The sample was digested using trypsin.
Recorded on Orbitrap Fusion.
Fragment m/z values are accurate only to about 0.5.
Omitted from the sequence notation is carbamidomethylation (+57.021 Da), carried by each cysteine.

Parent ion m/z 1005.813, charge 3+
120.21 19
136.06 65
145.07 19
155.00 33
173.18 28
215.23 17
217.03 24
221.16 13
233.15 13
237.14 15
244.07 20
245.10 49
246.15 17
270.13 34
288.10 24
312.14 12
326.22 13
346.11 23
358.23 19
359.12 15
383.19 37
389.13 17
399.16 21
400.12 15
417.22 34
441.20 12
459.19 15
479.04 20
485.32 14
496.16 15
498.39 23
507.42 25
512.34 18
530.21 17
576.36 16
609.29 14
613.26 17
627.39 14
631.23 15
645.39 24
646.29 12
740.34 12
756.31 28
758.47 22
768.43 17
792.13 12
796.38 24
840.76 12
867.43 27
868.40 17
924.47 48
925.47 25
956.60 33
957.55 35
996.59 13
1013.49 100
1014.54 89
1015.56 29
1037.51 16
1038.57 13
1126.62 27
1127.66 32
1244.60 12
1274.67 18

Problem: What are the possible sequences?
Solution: ATDELTFDDQSLEGGYFIGPTLFDHVK
Posterior probability: 99%
Other candidates: nothing close

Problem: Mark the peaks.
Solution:
| m/z | ion |
|---|---|
| 383.19 | y3 |
| 498.39 | y4 |
| 645.39 | y5 |
| 758.47 | y6 |
| 956.60 | y8 |
| 479.04 | y8++ |
| 1013.49 | y9 |
| 507.42 | y9++ |
| 1126.62 | y10 |
| 840.76 | y15++ |
| 867.43 | y23+++ |
| 173.18 | b2 |
| 288.10 | b3 |
| 417.22 | b4 |
| 530.21 | b5 |
| 631.23 | b6 |
| 996.59 | y9-NH3 |
| 155.00 | b2-H2O |
| 270.13 | b3-H2O |
| 399.16 | b4-H2O |
| 613.26 | b6-H2O |
| 145.07 | a2 |
| 627.39 | y5-H2O or y17+++ |
| 120.21 | imm. F |
| 136.06 | imm. Y |
| 646.29 | y5 isotope |

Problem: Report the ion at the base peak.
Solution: At m/z 1013.49 the ion is y9, which denotes the last 9 residues (GPTLFDHVK), charge 1+.

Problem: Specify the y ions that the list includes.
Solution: y3, y4, y5, y6, y8, y9, y10, y15 and y23.

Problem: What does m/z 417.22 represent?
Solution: Identity of m/z 417.22: b4 - the first 4 residues (ATDE), charge 1+.

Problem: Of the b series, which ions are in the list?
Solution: b2, b3, b4, b5 and b6.